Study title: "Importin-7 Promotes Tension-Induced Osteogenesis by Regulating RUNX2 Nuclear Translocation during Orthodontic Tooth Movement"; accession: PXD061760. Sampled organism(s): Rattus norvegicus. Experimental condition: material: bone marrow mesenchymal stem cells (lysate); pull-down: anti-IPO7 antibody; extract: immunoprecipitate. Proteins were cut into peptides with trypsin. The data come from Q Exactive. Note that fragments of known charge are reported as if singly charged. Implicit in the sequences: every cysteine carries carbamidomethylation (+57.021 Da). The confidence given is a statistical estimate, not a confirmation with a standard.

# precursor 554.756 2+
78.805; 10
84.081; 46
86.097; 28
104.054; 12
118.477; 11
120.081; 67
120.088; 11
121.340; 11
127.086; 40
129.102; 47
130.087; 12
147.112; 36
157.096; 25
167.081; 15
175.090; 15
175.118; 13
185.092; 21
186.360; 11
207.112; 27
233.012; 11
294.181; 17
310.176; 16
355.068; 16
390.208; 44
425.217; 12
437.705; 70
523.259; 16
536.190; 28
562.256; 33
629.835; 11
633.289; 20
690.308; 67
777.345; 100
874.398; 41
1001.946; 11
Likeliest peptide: FSPSGAGDGASR, 99%
PTMs: none | Calculated monoisotopic mass: 1107.4945 Da | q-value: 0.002 | From protein: Protein-lysine 6-oxidase (Lox, P16636) | Protein positions: 123-134 | Taxon: Rattus norvegicus | Observed mass: 1107.497 Da | Cleavage: one end was not made by the enzyme
Fragment assignments:
78.805; 10 [?]
84.081; 46 [?]
86.097; 28 [?]
104.054; 12 [?]
118.477; 11 [?]
120.081; 67 [imm(F)]
120.088; 11 [?]
121.340; 11 [?]
127.086; 40 [?]
129.102; 47 [?]
130.087; 12 [?]
147.112; 36 [?]
157.096; 25 [int SP-CO]
167.081; 15 [int SP-H2O]
175.090; 15 [?]
175.118; 13 [y1]
185.092; 21 [int SP]
186.360; 11 [?]
207.112; 27 [a2]
233.012; 11 [?]
294.181; 17 [?]
310.176; 16 [?]
355.068; 16 [?]
390.208; 44 [y4]
425.217; 12 [?]
437.705; 70 [y10++]
523.259; 16 [?]
536.190; 28 [?]
562.256; 33 [y6]
629.835; 11 [?]
633.289; 20 [y7]
690.308; 67 [y8]
777.345; 100 [y9]
874.398; 41 [y10]
1001.946; 11 [?]